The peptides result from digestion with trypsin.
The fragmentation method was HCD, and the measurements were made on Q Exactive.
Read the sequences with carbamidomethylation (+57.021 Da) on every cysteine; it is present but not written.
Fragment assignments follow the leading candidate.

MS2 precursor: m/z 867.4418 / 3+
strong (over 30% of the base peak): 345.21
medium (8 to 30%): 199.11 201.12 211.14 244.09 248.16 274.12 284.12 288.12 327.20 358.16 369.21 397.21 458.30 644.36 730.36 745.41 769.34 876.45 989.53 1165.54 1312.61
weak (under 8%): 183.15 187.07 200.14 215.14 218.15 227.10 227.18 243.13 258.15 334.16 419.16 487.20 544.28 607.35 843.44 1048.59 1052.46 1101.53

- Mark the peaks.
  {"internal-PL-CO": 183.15, "b2": 187.07, "internal-PT": 199.11, "internal-PL": 211.14, "internal-EI-CO": 215.14, "internal-EP": 227.10, "internal-LL": 227.18, "internal-EI": 243.13, "b3": 244.09, "y2": 248.16, "internal-PEG": 284.12, "internal-TGE": 288.12, "y3-H2O": 327.20, "internal-FW": 334.16, "y3": 345.21, "internal-LPEG": 397.21, "internal-MTGE": 419.16, "y4": 458.30, "internal-PEGIF": 544.28, "internal-PLPEGI": 607.35, "y6": 644.36, "internal-PEGIFW": 730.36, "y7": 745.41, "b8": 769.34, "y8": 876.45, "y9": 989.53, "b11": 1052.46, "b12": 1165.54, "b13": 1312.61}

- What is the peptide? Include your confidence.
  AN(deam)GGEEPLPEGIFWLLMTGEIPTK [probable, 95%]